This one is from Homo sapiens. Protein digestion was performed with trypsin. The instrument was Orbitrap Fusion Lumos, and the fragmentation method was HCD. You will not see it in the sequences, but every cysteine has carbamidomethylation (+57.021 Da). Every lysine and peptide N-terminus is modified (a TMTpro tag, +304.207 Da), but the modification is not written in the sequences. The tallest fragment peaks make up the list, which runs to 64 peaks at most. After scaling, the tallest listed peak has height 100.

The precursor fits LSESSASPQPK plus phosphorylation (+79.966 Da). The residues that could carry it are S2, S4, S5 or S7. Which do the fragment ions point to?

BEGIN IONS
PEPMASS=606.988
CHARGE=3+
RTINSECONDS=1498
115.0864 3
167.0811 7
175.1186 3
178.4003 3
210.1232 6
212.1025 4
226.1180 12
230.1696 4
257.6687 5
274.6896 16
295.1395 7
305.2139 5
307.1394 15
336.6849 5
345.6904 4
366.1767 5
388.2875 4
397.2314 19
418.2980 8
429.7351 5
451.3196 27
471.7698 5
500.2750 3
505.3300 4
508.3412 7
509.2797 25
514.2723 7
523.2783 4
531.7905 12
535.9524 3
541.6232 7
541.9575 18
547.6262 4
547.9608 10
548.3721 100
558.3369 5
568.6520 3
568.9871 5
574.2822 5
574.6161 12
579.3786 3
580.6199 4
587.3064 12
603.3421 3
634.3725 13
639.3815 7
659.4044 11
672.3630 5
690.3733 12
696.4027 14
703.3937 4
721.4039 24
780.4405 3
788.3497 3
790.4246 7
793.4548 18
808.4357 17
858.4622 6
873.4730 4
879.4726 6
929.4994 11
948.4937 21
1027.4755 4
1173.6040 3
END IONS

The signal assigned to b5 at 808.4357 and b6 at 879.4726 is compatible with S7 and not with S5. Fits S7, not S4: b4 at 721.4039, b5 at 808.4357 and b6 at 879.4726. With the modification on S7 there is a fit to b3 at 634.3725, b4 at 721.4039 and b5 at 808.4357; with it on S2 there is not. The modified residue is S7: LSESSAS(ph)PQPK.

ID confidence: 99%
Matched peaks:
y1 +K	451.3196
y2 +P	548.3721
y2(2+)	274.6896
b1 +L	418.2980
b2 +S	505.3300
b3 +E	634.3725
b4 +S	721.4039
b5 +S	808.4357
b6 +A	879.4726
y3-NH3	659.4044
b4-H2O	703.3937
b5-H2O	790.4246
b7-H3PO4	948.4937
b9-H3PO4	1173.6040
a5	780.4405
int PQ	226.1180
intact tag	305.2139